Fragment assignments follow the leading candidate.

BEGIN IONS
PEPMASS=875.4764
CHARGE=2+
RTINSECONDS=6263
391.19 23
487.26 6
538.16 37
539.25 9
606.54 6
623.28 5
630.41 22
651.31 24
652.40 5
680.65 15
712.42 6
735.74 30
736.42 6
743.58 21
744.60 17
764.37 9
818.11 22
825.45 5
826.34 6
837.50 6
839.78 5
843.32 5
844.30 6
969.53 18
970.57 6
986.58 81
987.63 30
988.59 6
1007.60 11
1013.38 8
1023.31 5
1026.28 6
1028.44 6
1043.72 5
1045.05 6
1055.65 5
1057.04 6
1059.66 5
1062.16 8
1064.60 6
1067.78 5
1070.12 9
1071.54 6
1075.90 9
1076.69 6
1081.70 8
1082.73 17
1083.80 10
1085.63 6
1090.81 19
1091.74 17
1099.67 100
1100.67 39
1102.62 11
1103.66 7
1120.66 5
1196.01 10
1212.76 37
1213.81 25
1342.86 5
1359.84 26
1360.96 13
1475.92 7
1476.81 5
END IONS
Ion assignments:
630.41,y5+
743.58,y6+ +I
986.58,y8+ +NE
1099.67,y9+ +I
1212.76,y10+ +I
1359.84,y11+ +F
680.65,y11++
818.11,y13++ +FQ
391.19,b3+ +DFQ
538.16,b4+ +F
651.31,b5+ +I
764.37,b6+ +I
1007.60,b8+ +NE
1120.66,b9+ +I
1475.92,b12+ +NQI
969.53,y8-NH3+
1081.70,y9-H2O+
1082.73,y9-NH3+
1342.86,y11-NH3+
735.74,y12-H2O++
1102.62,b9-H2O+
623.28,a5+
736.42,a6+
539.25,b4+ isotope
652.40,b5+ isotope
970.57,y8-NH3+ isotope
987.63,y8+ isotope
1083.80,y9-NH3+ isotope
1100.67,y9+ isotope
1213.81,y10+ isotope
1360.96,y11+ isotope
1476.81,b12+ isotope
Candidate sequences:
#1 DFQFIINEINQIKK (very likely, 90%)
Formula: C81H128N20O23
Calculated monoisotopic mass: 1748.9461 Da
Precursor mass error: -4.5 ppm
Share of listed intensity explained: 74%
Bonds covered: 8 of 13
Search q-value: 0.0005
Protein: Deoxyribose-phosphate aldolase (deoC, Q600B2)
Protein positions: 101-114
Organism: Mesomycoplasma hyopneumoniae

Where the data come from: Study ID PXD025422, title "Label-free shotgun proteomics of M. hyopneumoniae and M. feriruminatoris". The study covers Mesomycoplasma hyopneumoniae 232 and Mycoplasma feriruminatoris. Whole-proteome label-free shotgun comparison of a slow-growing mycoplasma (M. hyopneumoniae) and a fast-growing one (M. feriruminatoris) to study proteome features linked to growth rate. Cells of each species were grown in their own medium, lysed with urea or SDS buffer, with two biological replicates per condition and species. The sample: strain: 232; material: cells; medium: Hayflick medium without glucose with 0.5% sodium pyruvate; time: 48 h growth. Peptides were produced with trypsin as the protease. These are CID spectra acquired on LTQ Orbitrap Velos. Low-resolution MS/MS; allow 0.5 m/z on fragment masses.